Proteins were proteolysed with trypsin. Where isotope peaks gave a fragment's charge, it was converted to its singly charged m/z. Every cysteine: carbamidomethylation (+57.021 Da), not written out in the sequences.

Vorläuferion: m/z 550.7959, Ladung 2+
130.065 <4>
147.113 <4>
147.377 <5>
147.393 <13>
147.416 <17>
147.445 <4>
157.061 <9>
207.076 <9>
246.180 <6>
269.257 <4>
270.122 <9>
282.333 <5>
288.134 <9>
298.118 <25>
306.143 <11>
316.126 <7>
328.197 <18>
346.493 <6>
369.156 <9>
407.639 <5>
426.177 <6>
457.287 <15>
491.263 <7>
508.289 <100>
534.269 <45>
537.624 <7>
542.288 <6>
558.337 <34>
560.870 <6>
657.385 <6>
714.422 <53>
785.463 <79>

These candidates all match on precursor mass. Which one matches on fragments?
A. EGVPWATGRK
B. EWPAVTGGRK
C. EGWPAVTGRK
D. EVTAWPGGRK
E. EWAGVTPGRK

Answer: E
b and y ions that find a matching peak: 1 for A, 3 for B, 1 for C, 1 for D and 6 for E.

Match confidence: confident
Peaks accounted for: y1 147.11; y4 457.29; y5 558.34; y7 714.42; y8 785.46; b2 316.13; b2-H2O 298.12; b3-H2O 369.16; b4-H2O 426.18; a2 288.13; precursor-NH3²⁺ 542.29